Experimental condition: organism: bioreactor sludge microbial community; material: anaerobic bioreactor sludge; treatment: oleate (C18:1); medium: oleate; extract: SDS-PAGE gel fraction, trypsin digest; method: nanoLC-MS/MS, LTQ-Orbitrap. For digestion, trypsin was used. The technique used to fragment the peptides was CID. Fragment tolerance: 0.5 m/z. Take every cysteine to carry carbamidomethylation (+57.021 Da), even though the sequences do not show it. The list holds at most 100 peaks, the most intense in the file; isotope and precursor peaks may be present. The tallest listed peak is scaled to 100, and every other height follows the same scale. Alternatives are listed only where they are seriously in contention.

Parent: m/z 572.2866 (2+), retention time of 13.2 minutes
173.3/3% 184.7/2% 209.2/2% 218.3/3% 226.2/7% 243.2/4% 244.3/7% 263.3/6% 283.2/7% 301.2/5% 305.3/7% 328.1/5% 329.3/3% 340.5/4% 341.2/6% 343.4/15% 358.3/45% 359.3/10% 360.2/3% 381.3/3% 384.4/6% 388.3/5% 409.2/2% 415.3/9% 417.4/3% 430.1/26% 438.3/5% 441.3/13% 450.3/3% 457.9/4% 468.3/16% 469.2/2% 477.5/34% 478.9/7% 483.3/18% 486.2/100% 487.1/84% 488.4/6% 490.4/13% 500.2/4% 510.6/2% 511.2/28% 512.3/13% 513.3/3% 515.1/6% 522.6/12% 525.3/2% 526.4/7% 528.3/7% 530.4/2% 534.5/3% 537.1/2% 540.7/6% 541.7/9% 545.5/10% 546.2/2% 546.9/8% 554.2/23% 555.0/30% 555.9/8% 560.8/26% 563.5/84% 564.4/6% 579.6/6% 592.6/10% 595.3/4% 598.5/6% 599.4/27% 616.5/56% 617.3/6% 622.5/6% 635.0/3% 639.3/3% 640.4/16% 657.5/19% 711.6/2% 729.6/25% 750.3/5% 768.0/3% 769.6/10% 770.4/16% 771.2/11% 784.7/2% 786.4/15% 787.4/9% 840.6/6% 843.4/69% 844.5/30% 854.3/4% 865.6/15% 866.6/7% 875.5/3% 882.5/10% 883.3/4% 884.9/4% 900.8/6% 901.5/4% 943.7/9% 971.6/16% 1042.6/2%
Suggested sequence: TAQNLEENPK
Match probability: 0.99
Modified residues: none
Formula: C47H78N14O19
Calculated monoisotopic mass: 1142.5568 Da
Cleavages seen: 8 of 9
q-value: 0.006
Precursor neutral mass: 1142.559 Da
Ions assigned: 173.3 b2 | 244.3 y2 | 283.2 b3-18 | 301.2 b3 | 358.3 y3 | 359.3 y3 13C | 415.3 b4 | 477.5 y8-18(2+) | 486.2 y8(2+) | 528.3 b5 | 563.5 parent-18(2+) | 598.5 y5-18 | 599.4 y5-17 | 616.5 y5 | 640.4 b6-17 | 657.5 b6 | 711.6 y6-18 | 729.6 y6 | 769.6 b7-17 | 786.4 b7 | 787.4 b7 13C | 843.4 y7 | 844.5 y7 13C | 882.5 b8-18 | 971.6 y8 | 1042.6 y9